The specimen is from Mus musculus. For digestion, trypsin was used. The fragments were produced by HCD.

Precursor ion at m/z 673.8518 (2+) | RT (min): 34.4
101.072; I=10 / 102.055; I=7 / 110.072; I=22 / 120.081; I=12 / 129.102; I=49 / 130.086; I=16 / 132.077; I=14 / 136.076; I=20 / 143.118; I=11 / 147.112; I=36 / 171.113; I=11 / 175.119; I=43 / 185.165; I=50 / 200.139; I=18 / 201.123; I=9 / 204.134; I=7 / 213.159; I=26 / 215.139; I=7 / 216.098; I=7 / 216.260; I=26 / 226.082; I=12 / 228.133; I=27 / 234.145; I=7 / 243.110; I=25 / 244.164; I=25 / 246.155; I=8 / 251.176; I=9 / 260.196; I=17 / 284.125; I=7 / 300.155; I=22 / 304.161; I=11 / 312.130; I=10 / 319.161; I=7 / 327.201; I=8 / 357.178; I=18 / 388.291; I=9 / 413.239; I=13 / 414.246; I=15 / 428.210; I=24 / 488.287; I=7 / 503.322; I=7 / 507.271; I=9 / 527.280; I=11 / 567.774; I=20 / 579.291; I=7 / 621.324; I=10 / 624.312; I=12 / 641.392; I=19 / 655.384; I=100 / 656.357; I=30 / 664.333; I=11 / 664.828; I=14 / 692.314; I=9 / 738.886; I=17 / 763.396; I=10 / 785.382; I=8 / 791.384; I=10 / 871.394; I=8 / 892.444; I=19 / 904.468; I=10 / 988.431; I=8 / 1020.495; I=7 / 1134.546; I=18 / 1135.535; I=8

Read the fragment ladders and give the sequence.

From precursor m/z 673.8518 and charge 2+, the neutral mass comes to 1345.689 Da.

y ladder, starting at 19.018 for water plus a proton, read from the C-terminus:
y1 147.112: +128.094 = K
y2 260.196: +113.084 = L/I
y3 388.291: +128.095 = K
y4 503.322: +115.031 = D
y6 763.396: +260.074 = a gap that may be E + M (this step gives no order)
y7 892.444: +129.048 = E
y8 1020.495: +128.051 = Q
y9 1134.546: +114.051 = N
Whole peptide (MH+) minus the last y ion: 212.15 = a gap that may be L/I + V (this step gives no order)

We read the b series from the N-terminus, starting from a proton (1.007):
b2 213.159: +212.152 = a gap that may be L/I + V (this step gives no order)
b3 327.201: +114.042 = N

What the steps support is [212.152]NQE[260.074]DKLK; they leave the rest open. L = Leu or Ile.

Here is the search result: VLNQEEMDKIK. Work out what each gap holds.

212.152: VL, 212.152 by calculation
260.074: EM, 260.083 by calculation
Calculated mass 1345.691 Da; observed 1345.689 Da.

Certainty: 99%
Identified fragments:
101.072 → imm Q
102.055 → imm E
129.102 → y1-H2O
130.086 → y1-NH3
147.112 → y1
185.165 → a2
213.159 → b2
260.196 → y2
327.201 → b3
388.291 → y3
503.322 → y4
567.774 → y9++
624.312 → y10++
763.396 → y6
892.444 → y7
1020.495 → y8
1134.546 → y9